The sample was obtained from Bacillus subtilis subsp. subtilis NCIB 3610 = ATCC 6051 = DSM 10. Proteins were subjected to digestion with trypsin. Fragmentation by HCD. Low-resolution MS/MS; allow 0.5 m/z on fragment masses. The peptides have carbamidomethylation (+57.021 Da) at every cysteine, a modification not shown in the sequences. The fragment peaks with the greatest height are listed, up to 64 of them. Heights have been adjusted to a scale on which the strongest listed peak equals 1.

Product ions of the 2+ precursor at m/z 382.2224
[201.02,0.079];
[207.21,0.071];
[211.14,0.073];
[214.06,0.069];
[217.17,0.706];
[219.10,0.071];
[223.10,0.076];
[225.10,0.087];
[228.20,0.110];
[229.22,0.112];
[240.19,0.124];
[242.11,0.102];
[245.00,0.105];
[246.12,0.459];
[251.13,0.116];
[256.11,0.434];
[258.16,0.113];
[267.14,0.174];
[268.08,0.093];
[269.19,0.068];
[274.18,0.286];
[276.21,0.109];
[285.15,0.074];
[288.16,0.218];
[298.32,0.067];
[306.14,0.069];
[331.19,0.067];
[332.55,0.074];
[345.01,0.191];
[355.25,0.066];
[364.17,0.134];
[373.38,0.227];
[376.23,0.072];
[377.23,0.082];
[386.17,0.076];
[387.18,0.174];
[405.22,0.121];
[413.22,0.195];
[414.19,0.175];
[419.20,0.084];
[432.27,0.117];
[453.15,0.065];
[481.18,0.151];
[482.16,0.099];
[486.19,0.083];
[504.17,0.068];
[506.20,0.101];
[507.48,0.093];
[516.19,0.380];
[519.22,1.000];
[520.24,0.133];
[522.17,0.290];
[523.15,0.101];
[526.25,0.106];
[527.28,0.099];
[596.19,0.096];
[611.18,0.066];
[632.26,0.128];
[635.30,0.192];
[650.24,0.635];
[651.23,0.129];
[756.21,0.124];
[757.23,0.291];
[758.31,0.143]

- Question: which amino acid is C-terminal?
  K = lysine.

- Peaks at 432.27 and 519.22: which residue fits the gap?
  Observed 86.95, residue mass 87.03, matched to serine (S).

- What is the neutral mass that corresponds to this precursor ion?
  (m/z − 1.00728) × 2 = 762.430 Da.

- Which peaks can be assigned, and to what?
  217.17 (a2); 245.00 (b2); 246.12 (y2); 345.01 (y3); 373.38 (p-H2O(2+)); 419.20 (b4); 432.27 (y4); 519.22 (y5); 520.24 (y5 isotope); 650.24 (y6); 651.23 (y6 isotope)

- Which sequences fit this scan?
  LMSSVVK
Certainty: 0.98

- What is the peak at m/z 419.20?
  That peak, m/z 419.20, is b4: the first 4 residues (LMSS), charge 1+.

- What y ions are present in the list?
  y2, y3, y4, y5 and y6.